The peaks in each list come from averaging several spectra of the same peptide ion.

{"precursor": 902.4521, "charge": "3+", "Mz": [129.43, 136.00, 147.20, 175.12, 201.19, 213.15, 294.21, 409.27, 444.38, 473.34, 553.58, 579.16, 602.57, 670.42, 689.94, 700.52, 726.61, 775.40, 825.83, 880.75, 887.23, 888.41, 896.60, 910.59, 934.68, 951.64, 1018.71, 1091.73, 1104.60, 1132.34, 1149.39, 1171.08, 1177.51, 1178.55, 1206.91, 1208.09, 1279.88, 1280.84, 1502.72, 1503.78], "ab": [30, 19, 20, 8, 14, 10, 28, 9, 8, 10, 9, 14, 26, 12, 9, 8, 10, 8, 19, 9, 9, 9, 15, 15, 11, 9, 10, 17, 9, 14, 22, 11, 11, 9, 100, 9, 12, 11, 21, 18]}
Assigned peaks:
m/z 147.20: y1 +K
m/z 294.21: y2 +F
m/z 409.27: y3 +D
m/z 602.57: y10^2+
m/z 1018.71: y18^2+
m/z 825.83: y22^3+
m/z 444.38: b4
m/z 670.42: b6 +PE
m/z 951.64: b9 +PAL
m/z 1502.72: b14
m/z 1091.73: b20^2+
m/z 1149.39: b21^2+ +D
m/z 1206.91: b22^2+ +D
m/z 213.15: b2-H2O
m/z 934.68: y16^2+ or y8
m/z 896.60: precursor-H2O^3+
m/z 136.00: immonium Y
m/z 1503.78: b14 13C
Peptide matches:
#1 TEGRPEPALYGSEDIRPLSIDDFK 0.90
Modified residues: none; Molecular formula: C119H185N31O41; Calculated monoisotopic mass: 2704.3344 Da; Bonds covered: 9 of 23

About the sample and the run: The specimen is from Zea mays. The data were collected using HCD fragmentation. Fragments were measured at unit resolution, so match them within 0.5 m/z.